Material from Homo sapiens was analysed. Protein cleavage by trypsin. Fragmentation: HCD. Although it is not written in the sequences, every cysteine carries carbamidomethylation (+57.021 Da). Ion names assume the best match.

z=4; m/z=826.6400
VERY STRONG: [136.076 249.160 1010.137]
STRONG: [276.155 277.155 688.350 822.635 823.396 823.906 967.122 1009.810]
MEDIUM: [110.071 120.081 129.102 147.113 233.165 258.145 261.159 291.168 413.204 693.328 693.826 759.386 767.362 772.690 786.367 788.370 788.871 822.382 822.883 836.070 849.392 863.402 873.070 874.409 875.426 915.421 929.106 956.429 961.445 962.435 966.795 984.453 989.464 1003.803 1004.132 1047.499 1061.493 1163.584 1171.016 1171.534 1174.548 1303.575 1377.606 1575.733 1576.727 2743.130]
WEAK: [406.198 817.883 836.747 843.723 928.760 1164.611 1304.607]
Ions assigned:
- 110.071: immonium H
- 129.102: y1-H2O
- 136.076: immonium Y
- 147.113: y1
- 249.160: a2
- 258.145: y2-H2O
- 276.155: y2
- 277.155: b2
- 406.198: b3
- 413.204: internal PSID
- 688.350: y6
- 759.386: y7
- 822.382: parent-NH3^4
- 822.635: parent-NH3^4 iso1
- 822.883: parent-NH3^4 iso2
- 836.070: y23^3
- 874.409: y24^3
- 928.760: y25^3
- 966.795: y26^3
- 967.122: y26^3 iso1
- 989.464: y9
- 1009.810: y27^3
- 1010.137: b27^3
- 1047.499: y28^3
- 1174.548: y11
Possible sequences:
1. YLENYDAIRVTHETSAHEGQTEAPSIDEK (confidence 90%)
Chemical formula: C141H215N39O53
Share of listed intensity explained: 66%
Bonds covered: 12 of 28
Protein match: Ubiquitin carboxyl-terminal hydrolase isozyme L3 (UCHL3, P15374)
Organism: Homo sapiens
Precursor neutral mass: 3302.531 Da
Order taken from the database: A7-E18, G19-Q20, T21-E22, P24-D27